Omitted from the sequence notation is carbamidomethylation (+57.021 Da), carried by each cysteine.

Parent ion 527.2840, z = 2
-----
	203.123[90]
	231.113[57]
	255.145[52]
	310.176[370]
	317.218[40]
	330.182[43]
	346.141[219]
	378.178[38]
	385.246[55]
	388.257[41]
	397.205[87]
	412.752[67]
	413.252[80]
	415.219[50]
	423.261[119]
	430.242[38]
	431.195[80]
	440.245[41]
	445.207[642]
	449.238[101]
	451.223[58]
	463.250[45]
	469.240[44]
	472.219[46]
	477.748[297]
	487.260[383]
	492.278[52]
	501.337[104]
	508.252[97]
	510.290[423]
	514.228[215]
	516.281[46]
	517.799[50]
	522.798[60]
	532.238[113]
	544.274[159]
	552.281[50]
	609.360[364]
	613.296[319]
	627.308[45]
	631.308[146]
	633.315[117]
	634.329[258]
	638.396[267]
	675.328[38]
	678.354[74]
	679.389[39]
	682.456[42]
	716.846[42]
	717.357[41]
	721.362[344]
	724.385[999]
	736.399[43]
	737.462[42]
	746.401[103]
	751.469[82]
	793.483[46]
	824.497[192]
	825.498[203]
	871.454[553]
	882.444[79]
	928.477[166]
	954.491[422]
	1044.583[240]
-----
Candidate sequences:
* (+26)-VGFDVSLYK: 0.85
Matched intensity: 45% | Cleavages seen: 7 of 8 | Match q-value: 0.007 | Precursor neutral mass: 1052.553 Da
What each peak is:
-----
	203.123[90] <n/a>
	231.113[57] <n/a>
	255.145[52] <n/a>
	310.176[370] <y2>
	317.218[40] <n/a>
	330.182[43] <b3>
	346.141[219] <n/a>
	378.178[38] <n/a>
	385.246[55] <n/a>
	388.257[41] <n/a>
	397.205[87] <n/a>
	412.752[67] <n/a>
	413.252[80] <n/a>
	415.219[50] <internal DVSL>
	423.261[119] <y3>
	430.242[38] <n/a>
	431.195[80] <n/a>
	440.245[41] <n/a>
	445.207[642] <b4>
	449.238[101] <n/a>
	451.223[58] <n/a>
	463.250[45] <n/a>
	469.240[44] <n/a>
	472.219[46] <n/a>
	477.748[297] <n/a>
	487.260[383] <n/a>
	492.278[52] <y4-H2O>
	501.337[104] <n/a>
	508.252[97] <n/a>
	510.290[423] <y4>
	514.228[215] <n/a>
	516.281[46] <a5>
	517.799[50] <n/a>
	522.798[60] <n/a>
	532.238[113] <n/a>
	544.274[159] <b5>
	552.281[50] <n/a>
	609.360[364] <y5>
	613.296[319] <b6-H2O>
	627.308[45] <n/a>
	631.308[146] <b6>
	633.315[117] <n/a>
	634.329[258] <n/a>
	638.396[267] <n/a>
	675.328[38] <n/a>
	678.354[74] <n/a>
	679.389[39] <n/a>
	682.456[42] <n/a>
	716.846[42] <n/a>
	717.357[41] <n/a>
	721.362[344] <n/a>
	724.385[999] <y6>
	736.399[43] <n/a>
	737.462[42] <n/a>
	746.401[103] <n/a>
	751.469[82] <n/a>
	793.483[46] <n/a>
	824.497[192] <n/a>
	825.498[203] <n/a>
	871.454[553] <y7>
	882.444[79] <n/a>
	928.477[166] <y8>
	954.491[422] <n/a>
	1044.583[240] <n/a>
-----

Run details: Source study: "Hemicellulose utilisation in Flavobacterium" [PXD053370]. The sample material stems from Flavobacterium sp. F52. Experimental condition: material: whole cells; medium: minimal A medium with glucose. The sample was digested using trypsin. Which instrument? Orbitrap Fusion.